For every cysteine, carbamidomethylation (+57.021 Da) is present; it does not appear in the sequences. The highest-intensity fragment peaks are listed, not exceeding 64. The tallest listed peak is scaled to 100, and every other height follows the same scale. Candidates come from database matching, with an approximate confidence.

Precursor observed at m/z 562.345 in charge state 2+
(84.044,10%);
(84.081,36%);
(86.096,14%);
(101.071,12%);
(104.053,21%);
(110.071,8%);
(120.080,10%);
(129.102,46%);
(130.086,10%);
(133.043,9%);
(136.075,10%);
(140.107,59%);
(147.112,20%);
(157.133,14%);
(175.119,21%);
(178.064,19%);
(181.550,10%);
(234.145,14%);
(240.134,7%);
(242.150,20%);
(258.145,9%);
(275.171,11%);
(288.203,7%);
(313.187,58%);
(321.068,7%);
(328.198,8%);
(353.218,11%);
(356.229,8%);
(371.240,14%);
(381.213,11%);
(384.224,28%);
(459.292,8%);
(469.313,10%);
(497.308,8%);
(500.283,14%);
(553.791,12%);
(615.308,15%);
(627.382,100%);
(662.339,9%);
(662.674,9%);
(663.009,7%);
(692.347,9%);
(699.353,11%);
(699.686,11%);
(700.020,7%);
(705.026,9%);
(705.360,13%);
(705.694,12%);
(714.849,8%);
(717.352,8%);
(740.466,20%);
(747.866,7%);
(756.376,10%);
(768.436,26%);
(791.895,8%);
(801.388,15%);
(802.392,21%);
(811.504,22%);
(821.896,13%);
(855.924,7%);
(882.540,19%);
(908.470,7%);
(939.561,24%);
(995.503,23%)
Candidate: K[Propionyl]GAAIPAK[Propionyl]GAK
Conf.: strong, 90%
Mods: propionylation on K1 and propionylation on K8
Chemical formula: C51H90N14O14
Intensity explained: 47%
Cleavages seen: 8 of 10
From protein: Nucleolin (NCL, P19338)
Position in protein: 125-135
Organism: Homo sapiens
Residues the ladder does not order: P6-A7, G9-A10
Ion assignments:
(84.044,10%) ?;
(84.081,36%) Imm-K-NH3;
(86.096,14%) Imm-L/I;
(101.071,12%) ?;
(104.053,21%) ?;
(110.071,8%) ?;
(120.080,10%) ?;
(129.102,46%) y(1)-H2O+;
(130.086,10%) y(1)-NH3+;
(133.043,9%) ?;
(136.075,10%) ?;
(140.107,59%) ?;
(147.112,20%) y(1)+;
(157.133,14%) a(1)+;
(175.119,21%) ?;
(178.064,19%) ?;
(181.550,10%) ?;
(234.145,14%) ?;
(240.134,7%) ?;
(242.150,20%) b(2)+;
(258.145,9%) y(3)-NH3+;
(275.171,11%) y(3)+;
(288.203,7%) ?;
(313.187,58%) b(3)+;
(321.068,7%) ?;
(328.198,8%) ?;
(353.218,11%) internal PAK[Propionyl];
(356.229,8%) a(4)+;
(371.240,14%) ?;
(381.213,11%) ?;
(384.224,28%) b(4)+;
(459.292,8%) y(4)+;
(469.313,10%) a(5)+;
(497.308,8%) b(5)+;
(500.283,14%) ?;
(553.791,12%) ?;
(615.308,15%) ?;
(627.382,100%) y(6)+;
(662.339,9%) ?;
(662.674,9%) ?;
(663.009,7%) ?;
(692.347,9%) ?;
(699.353,11%) ?;
(699.686,11%) ?;
(700.020,7%) ?;
(705.026,9%) ?;
(705.360,13%) ?;
(705.694,12%) ?;
(714.849,8%) ?;
(717.352,8%) ?;
(740.466,20%) y(7)+;
(747.866,7%) ?;
(756.376,10%) ?;
(768.436,26%) ?;
(791.895,8%) ?;
(801.388,15%) ?;
(802.392,21%) ?;
(811.504,22%) y(8)+;
(821.896,13%) ?;
(855.924,7%) ?;
(882.540,19%) y(9)+;
(908.470,7%) ?;
(939.561,24%) y(10)+;
(995.503,23%) ?

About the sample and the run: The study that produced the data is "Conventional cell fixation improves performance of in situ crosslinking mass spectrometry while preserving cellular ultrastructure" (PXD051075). The study's record names Escherichia coli and Homo sapiens. Sample conditions: strain: A549; material: cells; treatment: 4% formaldehyde fixation; dose: 1 mM labeling reagent; time: 30 min labeling; medium: Ham's F-12K with 10% FBS. The peptides result from digestion with trypsin. How were the spectra acquired? On Orbitrap Eclipse, using HCD.